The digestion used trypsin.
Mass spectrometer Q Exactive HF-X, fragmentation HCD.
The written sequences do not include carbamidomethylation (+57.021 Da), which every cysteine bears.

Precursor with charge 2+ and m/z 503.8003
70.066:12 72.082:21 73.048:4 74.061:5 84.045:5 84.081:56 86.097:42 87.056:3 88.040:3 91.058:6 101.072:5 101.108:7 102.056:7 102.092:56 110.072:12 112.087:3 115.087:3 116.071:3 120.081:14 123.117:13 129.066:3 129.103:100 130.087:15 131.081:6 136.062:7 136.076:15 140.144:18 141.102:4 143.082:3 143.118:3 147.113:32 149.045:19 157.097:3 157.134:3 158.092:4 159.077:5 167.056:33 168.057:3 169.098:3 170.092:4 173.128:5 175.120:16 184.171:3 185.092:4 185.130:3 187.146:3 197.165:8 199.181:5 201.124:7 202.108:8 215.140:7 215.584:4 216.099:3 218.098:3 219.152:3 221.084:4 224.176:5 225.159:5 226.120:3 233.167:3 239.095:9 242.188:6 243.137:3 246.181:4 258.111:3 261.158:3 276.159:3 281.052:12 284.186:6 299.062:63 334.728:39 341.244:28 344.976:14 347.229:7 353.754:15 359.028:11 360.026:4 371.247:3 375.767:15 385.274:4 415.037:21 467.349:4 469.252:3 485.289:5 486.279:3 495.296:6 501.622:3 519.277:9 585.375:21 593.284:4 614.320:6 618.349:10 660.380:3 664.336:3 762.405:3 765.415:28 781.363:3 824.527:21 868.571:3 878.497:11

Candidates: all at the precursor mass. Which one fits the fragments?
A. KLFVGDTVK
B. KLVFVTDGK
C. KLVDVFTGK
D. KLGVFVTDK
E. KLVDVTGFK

A. b and y ion matches: 9 for A, 5 for B, 5 for C, 4 for D and 5 for E.

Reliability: 99%
Fragment matches:
m/z 72.082: immonium V
m/z 74.061: immonium T
m/z 84.081: immonium K-NH3
m/z 86.097: immonium L/I
m/z 88.040: immonium D
m/z 101.108: a1
m/z 120.081: immonium F
m/z 129.103: y1-H2O
m/z 130.087: y1-NH3
m/z 147.113: y1
m/z 224.176: b2-H2O
m/z 225.159: b2-NH3
m/z 242.188: b2
m/z 246.181: y2
m/z 347.229: y3
m/z 371.247: b3-H2O
m/z 519.277: y5
m/z 618.349: y6
m/z 660.380: b6
m/z 765.415: y7
m/z 878.497: y8